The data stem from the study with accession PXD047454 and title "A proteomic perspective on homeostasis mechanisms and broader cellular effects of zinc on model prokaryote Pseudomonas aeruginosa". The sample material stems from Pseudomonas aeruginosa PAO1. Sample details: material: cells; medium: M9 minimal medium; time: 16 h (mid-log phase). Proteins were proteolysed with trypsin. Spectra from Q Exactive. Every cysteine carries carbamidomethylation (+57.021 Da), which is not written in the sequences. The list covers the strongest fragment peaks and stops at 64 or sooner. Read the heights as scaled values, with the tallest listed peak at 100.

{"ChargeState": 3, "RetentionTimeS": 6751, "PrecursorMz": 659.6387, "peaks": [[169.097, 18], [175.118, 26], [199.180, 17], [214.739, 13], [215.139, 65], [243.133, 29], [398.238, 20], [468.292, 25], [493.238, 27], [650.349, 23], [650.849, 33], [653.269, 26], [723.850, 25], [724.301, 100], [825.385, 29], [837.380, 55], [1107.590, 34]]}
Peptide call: DKTSVTDYMVIACGSSSR
How sure: fairly high, 90%
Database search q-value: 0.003 | Taxon: Pseudomonas aeruginosa | Neutral mass: 1975.894 Da | Order taken from the database: D1-V10, G14-S17
Labelled peaks: 175.118 -> y1, 493.238 -> y5, 653.269 -> y6, 724.301 -> y7, 837.380 -> y8